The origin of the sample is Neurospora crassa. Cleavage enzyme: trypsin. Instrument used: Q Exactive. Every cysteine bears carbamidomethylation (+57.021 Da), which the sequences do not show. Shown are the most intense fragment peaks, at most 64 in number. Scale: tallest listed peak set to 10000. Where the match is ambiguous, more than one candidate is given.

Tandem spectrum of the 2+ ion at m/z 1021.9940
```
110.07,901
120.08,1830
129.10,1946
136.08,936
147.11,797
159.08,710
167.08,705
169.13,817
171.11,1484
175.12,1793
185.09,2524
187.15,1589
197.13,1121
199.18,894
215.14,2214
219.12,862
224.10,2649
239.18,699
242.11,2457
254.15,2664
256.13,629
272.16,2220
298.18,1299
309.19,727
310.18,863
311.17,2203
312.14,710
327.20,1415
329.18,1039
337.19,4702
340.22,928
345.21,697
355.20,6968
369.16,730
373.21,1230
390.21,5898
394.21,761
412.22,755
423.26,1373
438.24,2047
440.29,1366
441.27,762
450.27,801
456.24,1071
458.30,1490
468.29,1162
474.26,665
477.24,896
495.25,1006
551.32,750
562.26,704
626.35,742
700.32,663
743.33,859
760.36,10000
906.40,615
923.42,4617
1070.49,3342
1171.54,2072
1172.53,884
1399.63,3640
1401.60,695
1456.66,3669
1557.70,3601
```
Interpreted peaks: 175.12 [y1 +R], 390.21 [y3 +QS], 562.26 [y5 +GD], 760.36 [y7 +PT], 923.42 [y8 +Y], 1070.49 [y9 +F], 1171.54 [y10 +T], 1399.63 [y12 +PM], 700.32 [y12²⁺], 1456.66 [y13 +G], 1557.70 [y14 +T], 171.11 [b2 +LG], 272.16 [b3 +T], 373.21 [b4 +T], 743.33 [y7-NH3], 906.40 [y8-NH3], 254.15 [b3-H2O], 355.20 [b4-H2O], 468.29 [b5-H2O], 626.35 [b7-H2O], 345.21 [a4], 159.08 [internal-GT], 187.15 [internal-TI-CO], 197.13 [internal-TI-H2O], 215.14 [internal-TI], 256.13 [internal-TGP], 120.08 [imm. F], 136.08 [imm. Y]
Match: LGTTITGPMTFYPTGDQSR
Estimated probability: 0.99
Chemical formula: C89H139N23O30S
Calculated monoisotopic mass: 2041.9779 Da
Mass error: -2.2 ppm
Backbone bonds with an ion: 13 of 18
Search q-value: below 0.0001
Protein: Ribose-5-phosphate isomerase (ppm-3, V5IM49)
Protein positions: 138-156
Observed mass: 2041.973 Da
Order not shown by the fragments: L1-G2, P8-M9, P13-T14, G15-D16, Q17-S18